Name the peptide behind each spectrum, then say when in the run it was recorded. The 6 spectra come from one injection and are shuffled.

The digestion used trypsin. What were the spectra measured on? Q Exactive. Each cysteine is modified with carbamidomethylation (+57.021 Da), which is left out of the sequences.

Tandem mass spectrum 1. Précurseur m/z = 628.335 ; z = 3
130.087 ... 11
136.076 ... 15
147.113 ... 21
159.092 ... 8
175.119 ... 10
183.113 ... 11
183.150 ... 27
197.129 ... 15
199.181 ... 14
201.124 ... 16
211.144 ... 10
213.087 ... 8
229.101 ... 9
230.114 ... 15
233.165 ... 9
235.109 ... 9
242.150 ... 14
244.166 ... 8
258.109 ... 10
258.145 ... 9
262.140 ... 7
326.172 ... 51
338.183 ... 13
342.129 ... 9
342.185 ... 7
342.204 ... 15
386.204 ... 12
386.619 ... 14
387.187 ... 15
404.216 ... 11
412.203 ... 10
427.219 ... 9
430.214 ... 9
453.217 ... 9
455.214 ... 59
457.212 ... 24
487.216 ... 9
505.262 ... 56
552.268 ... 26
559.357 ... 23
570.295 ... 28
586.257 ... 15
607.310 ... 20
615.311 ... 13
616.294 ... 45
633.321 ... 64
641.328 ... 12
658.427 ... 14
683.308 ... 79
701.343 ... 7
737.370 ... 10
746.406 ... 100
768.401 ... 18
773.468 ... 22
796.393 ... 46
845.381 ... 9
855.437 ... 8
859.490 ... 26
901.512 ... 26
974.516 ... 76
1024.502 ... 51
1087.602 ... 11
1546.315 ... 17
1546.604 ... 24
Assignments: 130.09 y1-NH3; 147.11 y1; 183.15 a2; 211.14 b2; 229.10 PM internal; 230.11 QT internal; 242.15 IQ internal; 258.11 QE internal; 258.15 y2-H2O; 326.17 b3; 342.13 DEP internal; 342.19 PML internal; 342.20 LLD internal; 386.20 y3-H2O; 387.19 y3-NH3; 404.22 y3; 427.22 a4; 455.21 b4; 487.22 QTQE internal; 505.26 y4; 552.27 b5; 570.30 PMLLD internal; 615.31 y5-H2O; 616.29 y5-NH3; 633.32 y5; 683.31 b6; 746.41 y6; 768.40 a7; 796.39 b7; 859.49 y7; 974.52 y8; 1024.50 b9; 1087.60 y9
Putative IDs:
#1 PIDEPMLLDIIQTQEK (99%)
Elution time: 73.3 minutes

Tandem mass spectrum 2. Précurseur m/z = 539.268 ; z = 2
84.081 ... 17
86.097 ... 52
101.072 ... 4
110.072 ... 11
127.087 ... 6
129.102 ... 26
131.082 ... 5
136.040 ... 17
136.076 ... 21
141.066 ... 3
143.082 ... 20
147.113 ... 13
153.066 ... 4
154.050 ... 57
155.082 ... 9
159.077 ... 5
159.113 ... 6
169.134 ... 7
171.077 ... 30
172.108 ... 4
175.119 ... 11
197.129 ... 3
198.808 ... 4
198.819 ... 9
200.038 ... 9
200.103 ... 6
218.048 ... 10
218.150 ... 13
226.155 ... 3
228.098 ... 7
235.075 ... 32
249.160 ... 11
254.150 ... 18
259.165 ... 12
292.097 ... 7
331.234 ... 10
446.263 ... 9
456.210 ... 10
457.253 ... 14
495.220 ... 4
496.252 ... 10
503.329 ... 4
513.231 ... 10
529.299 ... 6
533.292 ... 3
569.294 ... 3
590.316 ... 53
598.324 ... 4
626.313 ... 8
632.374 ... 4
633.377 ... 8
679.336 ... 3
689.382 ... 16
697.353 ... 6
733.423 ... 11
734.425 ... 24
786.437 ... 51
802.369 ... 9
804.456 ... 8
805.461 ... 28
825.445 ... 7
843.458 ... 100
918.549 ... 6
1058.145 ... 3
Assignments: 84.08 Imm-K-NH3; 86.10 Imm-L/I; 127.09 GP-CO internal; 129.10 y1-H2O; 147.11 y1; 155.08 GP internal; 169.13 PV-CO internal; 171.08 b2-CH4SO; 197.13 PV internal; 218.15 y2; 228.10 b3-CH4SO; 235.08 b2; 254.15 GPV internal; 292.10 b3; 331.23 y3; 446.26 y4; 456.21 PVGSD internal; 533.29 y5; 569.29 PVGSDI internal; 590.32 y6; 689.38 y7; 786.44 y8; 825.45 y9-H2O; 843.46 y9
Putative IDs:
#1 SM(ox)GPVGSDIAK (99%)
Elution time: 25.7 minutes

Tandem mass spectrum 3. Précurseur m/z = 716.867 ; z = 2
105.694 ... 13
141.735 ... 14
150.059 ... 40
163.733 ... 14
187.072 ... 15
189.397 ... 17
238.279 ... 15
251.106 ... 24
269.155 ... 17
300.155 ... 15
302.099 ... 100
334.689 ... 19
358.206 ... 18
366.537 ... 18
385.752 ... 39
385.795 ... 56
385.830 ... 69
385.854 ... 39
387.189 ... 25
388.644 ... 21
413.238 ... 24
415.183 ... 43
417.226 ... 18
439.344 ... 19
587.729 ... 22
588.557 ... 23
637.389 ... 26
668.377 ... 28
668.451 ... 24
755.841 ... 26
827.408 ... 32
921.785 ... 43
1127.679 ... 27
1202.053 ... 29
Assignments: 150.06 y1; 187.07 b2; 251.11 y2; 300.16 ADI internal; 302.10 b3; 387.19 a4; 413.24 ADII internal; 415.18 b4; 827.41 b8
Putative IDs:
#1 DADIIVEAILETM (99%)
Elution time: 99.7 minutes

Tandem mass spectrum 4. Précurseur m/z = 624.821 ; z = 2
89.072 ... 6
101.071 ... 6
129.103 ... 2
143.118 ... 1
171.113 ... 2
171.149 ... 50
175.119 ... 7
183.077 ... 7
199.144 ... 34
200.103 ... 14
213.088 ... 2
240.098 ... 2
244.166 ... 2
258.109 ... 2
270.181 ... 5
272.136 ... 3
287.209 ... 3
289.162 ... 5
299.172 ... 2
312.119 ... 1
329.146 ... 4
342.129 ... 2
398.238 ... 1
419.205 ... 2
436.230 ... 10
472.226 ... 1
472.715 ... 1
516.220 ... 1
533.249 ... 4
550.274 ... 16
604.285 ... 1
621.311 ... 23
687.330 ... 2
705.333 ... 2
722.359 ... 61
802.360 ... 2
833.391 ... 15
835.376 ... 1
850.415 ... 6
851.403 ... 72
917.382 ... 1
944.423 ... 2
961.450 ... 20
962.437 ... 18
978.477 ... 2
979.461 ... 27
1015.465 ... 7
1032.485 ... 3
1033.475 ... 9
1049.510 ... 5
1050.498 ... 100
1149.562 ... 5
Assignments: 101.07 Imm-Q; 143.12 VA-CO internal; 171.11 VA internal; 171.15 a2; 175.12 y1; 199.14 b2; 200.10 AQ internal; 258.11 QQ(deam) internal; 270.18 b3; 272.14 y2-NH3; 289.16 y2; 299.17 VAQ internal; 329.15 AQQ(deam) internal; 398.24 b4; 419.21 y3-NH3; 436.23 y3; 533.25 y4-NH3; 550.27 y4; 604.29 y5-NH3; 621.31 y5; 705.33 y6-NH3; 722.36 y6; 833.39 y7-H2O; 851.40 y7; 961.45 y8-H2O; 962.44 y8-NH3; 979.46 y8; 1032.49 y9-H2O; 1033.48 y9-NH3; 1050.50 y9; 1149.56 y10
Putative IDs:
#1 VVAQQ(deam)TANFNR (99%)
Elution time: 29.1 minutes

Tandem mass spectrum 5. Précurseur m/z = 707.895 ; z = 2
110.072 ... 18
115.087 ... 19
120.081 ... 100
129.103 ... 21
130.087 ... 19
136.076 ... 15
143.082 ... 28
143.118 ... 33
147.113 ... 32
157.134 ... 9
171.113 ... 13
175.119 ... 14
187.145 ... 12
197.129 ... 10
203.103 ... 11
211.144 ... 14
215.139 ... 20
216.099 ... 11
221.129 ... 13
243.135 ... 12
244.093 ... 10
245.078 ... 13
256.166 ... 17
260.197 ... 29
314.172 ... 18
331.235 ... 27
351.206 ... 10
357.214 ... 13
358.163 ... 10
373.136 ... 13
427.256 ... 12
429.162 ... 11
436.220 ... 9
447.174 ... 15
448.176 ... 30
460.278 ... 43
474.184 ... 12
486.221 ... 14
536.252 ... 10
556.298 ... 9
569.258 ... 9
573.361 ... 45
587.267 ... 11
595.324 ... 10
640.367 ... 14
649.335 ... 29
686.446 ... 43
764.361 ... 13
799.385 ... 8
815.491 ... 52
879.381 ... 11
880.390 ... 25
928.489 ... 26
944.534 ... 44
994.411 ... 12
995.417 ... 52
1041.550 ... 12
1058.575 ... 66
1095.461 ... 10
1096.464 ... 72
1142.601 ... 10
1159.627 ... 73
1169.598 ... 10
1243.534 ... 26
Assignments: 115.09 a2; 129.10 y1-H2O; 130.09 y1-NH3; 143.08 b2; 147.11 y1; 256.17 b3; 260.20 y2; 314.17 IEA internal; 331.24 y3; 357.21 b4; 373.14 NEQ(deam) internal; 427.26 IIEA internal; 460.28 y4; 474.18 TNEQ(deam) internal; 486.22 NEQ(deam)I internal; 573.36 y5; 686.45 y6; 815.49 y7; 944.53 y8; 1041.55 y9-NH3; 1058.58 y9; 1142.60 y10-NH3; 1159.63 y10
Putative IDs:
#1 AALTNEQ(deam)IIEAIK (99%)
Elution time: 55.7 minutes

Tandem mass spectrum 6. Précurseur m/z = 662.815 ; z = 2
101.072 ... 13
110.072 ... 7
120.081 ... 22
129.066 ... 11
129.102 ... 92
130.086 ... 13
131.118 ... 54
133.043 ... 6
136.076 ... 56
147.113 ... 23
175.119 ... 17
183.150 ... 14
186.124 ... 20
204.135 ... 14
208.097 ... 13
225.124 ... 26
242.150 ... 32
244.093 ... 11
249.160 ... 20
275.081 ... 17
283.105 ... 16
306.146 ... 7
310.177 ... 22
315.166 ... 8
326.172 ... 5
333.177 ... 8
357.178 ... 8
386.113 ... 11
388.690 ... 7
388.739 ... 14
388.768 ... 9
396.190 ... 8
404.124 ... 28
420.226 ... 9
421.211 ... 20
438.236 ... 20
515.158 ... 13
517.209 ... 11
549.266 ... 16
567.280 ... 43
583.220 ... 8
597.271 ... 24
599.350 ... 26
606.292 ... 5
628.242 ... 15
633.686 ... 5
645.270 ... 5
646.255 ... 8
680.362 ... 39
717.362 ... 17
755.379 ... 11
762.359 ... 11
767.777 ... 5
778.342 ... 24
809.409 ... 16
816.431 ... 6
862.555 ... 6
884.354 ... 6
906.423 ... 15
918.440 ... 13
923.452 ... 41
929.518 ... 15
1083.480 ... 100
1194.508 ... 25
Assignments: 101.07 Imm-Q; 129.10 y1-H2O; 130.09 y1-NH3; 133.04 Imm-C(cam); 136.08 Imm-Y; 147.11 y1; 225.12 b2-NH3; 242.15 b2; 244.09 NE internal; 275.08 CN internal; 310.18 y2; 357.18 NEI internal; 386.11 CNE-H2O internal; 404.12 CNE internal; 420.23 y3-H2O; 421.21 y3-NH3; 438.24 y3; 517.21 CNEI internal; 549.27 y4-H2O; 567.28 y4; 597.27 y9-H2O^2+; 628.24 b5-NH3; 645.27 b5; 680.36 y5; 809.41 y6; 906.42 y7-NH3; 923.45 y7; 1083.48 y8; 1194.51 y9-NH3
Putative IDs:
#1 IQCNEIEQYK (99%)
Elution time: 33.5 minutes